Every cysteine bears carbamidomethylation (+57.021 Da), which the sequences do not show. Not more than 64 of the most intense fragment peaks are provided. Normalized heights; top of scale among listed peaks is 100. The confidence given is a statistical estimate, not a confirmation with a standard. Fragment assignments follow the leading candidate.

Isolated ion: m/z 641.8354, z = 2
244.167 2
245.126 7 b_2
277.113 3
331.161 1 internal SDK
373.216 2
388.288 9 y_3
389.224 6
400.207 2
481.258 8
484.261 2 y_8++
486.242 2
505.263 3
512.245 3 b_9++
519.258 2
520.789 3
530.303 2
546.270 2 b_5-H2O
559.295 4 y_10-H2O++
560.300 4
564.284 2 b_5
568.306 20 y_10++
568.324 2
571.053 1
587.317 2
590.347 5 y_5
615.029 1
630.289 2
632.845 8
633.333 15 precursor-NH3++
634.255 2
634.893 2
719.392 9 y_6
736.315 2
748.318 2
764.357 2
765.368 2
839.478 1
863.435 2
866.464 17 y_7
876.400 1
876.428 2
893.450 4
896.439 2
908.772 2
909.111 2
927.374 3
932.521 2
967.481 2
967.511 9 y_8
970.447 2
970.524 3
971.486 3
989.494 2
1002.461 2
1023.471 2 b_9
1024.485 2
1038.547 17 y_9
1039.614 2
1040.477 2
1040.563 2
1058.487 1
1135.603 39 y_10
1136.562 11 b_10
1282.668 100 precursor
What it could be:
- FPATFESDKIK (99%)
Modified residues: none; Share of listed intensity explained: 71%; Cleavages seen: 9 of 10; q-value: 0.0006; Source protein: Cytochrome C oxidase Cbb3 (Fjoh_2540, A5FGU4); Taxon: Flavobacterium johnsoniae; Peptide ends: one end was not made by the enzyme

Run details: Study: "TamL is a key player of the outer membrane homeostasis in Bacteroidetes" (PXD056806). The analysed material came from Flavobacterium johnsoniae. For digestion, trypsin was used. Analysis was carried out on timsTOF Pro.